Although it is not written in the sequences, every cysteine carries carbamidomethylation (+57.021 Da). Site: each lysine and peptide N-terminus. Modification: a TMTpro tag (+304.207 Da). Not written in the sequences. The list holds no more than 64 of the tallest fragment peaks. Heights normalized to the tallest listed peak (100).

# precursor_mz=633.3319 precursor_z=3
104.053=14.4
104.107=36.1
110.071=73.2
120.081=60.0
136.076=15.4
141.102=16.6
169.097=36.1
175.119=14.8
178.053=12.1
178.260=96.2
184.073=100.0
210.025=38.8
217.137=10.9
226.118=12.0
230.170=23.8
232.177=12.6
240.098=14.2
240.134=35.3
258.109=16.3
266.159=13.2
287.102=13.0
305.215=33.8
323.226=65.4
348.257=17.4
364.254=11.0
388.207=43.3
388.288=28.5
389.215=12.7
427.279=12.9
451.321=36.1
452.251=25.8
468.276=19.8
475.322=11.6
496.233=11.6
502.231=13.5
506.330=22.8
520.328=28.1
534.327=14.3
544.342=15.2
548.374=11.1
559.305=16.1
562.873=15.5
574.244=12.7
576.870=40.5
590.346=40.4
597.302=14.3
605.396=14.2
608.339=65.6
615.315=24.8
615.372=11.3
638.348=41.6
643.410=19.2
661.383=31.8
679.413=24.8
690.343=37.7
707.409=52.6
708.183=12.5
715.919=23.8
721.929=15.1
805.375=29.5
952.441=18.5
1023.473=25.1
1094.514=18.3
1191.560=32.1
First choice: M[Oxidation]VGVPAAFDMMLT[Dehydrated]GR
Estimated confidence: highly likely
Modified residues: oxidation on M1 and dehydration on T13 | Molecular formula: C77[13C]7H137N19[15N]2O22S3 | Theoretical neutral mass: 1896.9585 Da | Mass error: +8.1 ppm | Explained intensity: 32% | Backbone bonds with an ion: 10 of 14 | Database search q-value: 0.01 | Order not fixed by the main ion series: V2-G3, M11-G14
Interpreted peaks:
| m/z | ion |
|---|---|
| 608.339 | b_3 |
| 120.081 | F immonium |
| 707.409 | b_4 |
| 690.343 | y_6 |
| 240.134 | int(PAA) |
| 305.215 | tag ion |
| 1191.560 | y_11 |
| 805.375 | y_7 |
| 452.251 | b_1 |
| 1023.473 | y_9 |
| 679.413 | a_4 |
| 643.410 | b_4-CH4SO |
| 952.441 | y_8 |
| 1094.514 | y_10 |
| 559.305 | y_5 |
| 544.342 | b_3-CH4SO |
| 175.119 | y_1 |
| 104.053 | M immonium |
| 502.231 | int(PAAFD) |

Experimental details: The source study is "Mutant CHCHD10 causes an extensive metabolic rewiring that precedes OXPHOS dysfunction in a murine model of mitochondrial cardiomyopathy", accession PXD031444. Taxonomy: Mus musculus. Conditions of this sample: material: heart. Proteolytic enzyme: trypsin. Spectra from Orbitrap Fusion Lumos, fragmentation method HCD.